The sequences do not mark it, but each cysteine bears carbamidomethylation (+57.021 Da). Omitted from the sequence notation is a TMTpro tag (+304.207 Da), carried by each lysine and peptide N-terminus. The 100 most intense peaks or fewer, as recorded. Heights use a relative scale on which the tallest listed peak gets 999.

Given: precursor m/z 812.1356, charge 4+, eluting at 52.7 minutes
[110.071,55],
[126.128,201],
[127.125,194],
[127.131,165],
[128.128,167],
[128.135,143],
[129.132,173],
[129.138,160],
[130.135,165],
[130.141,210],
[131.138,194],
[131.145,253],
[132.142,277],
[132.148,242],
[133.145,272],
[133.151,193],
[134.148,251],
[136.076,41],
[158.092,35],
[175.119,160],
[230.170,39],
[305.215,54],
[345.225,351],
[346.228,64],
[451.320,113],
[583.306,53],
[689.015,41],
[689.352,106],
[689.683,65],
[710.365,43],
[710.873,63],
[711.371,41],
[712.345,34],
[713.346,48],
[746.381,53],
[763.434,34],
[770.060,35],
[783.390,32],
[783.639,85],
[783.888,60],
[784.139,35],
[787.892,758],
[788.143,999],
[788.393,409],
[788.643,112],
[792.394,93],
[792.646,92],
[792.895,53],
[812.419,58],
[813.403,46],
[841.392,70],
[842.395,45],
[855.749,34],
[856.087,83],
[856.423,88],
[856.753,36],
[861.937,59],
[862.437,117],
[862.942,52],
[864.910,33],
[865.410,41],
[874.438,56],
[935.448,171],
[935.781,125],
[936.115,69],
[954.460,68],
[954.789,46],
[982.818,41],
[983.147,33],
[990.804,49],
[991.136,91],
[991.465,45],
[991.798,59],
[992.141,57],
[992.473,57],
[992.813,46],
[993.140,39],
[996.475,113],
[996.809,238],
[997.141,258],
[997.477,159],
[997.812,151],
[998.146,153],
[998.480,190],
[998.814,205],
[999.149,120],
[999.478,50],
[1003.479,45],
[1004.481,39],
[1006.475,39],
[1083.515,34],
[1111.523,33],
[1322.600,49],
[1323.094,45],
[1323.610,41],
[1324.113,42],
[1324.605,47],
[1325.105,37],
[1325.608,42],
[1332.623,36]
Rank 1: YDEELEGERPHS[+79.9663]FRLEQGGTADGLR
Certainty: firm, 99%
PTMs: phosphorylation on S12; Formula: C129[13C]7H211N38[15N]2O50P; Precursor error: +0.7 ppm; Explained intensity: 44%; Backbone bonds with an ion: 12 of 24; Organism: Homo sapiens; Measured neutral mass: 3244.513 Da; Stretches of unproven order: Y1-D2, L5-E6, G7-R9, P10-S12, F13-L15, G19-D22, G23-L24
Fragment matches:
H immonium 110.071
reporter 126.128
reporter 127.125
reporter 127.131
reporter 128.128
reporter 128.135
reporter 129.132
reporter 129.138
reporter 130.135
reporter 130.141
reporter 131.138
reporter 131.145
reporter 132.142
reporter 132.148
reporter 133.145
reporter 133.151
reporter 134.148
Y immonium 136.076
y1-17 158.092
y1 175.119
cleaved tag 305.215
y3 345.225
y3 isotope 346.228
b2 583.306
y7 689.352
y13^2+ 710.365
y13^2+ isotope 710.873
y13^2+ 2nd isotope 711.371
b3 712.345
b9^2+ 713.346
y8 746.381
b4 841.392
b4 isotope 842.395
y16-98^2+ 861.937
y16-98^2+ isotope 862.437
y16-98^2+ 2nd isotope 862.942
b12-98^2+ 864.910
b12-98^2+ isotope 865.410
y9 874.438
y10 1003.479
y10 isotope 1004.481
b6 1083.515

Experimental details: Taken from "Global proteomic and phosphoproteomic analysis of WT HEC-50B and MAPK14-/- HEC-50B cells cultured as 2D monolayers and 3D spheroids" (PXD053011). Organism: Homo sapiens. Experimental condition: strain: HEC-50B; material: cells; time: 12 days culture; extract: phosphopeptides (Fe-NTA enrichment); mixed conditions: wild type and MAPK14 knockout, 2D monolayer and 3D spheroid; fraction: 3. Cleavage enzyme: trypsin. Mass spectrometer Orbitrap Exploris 480, fragmentation HCD.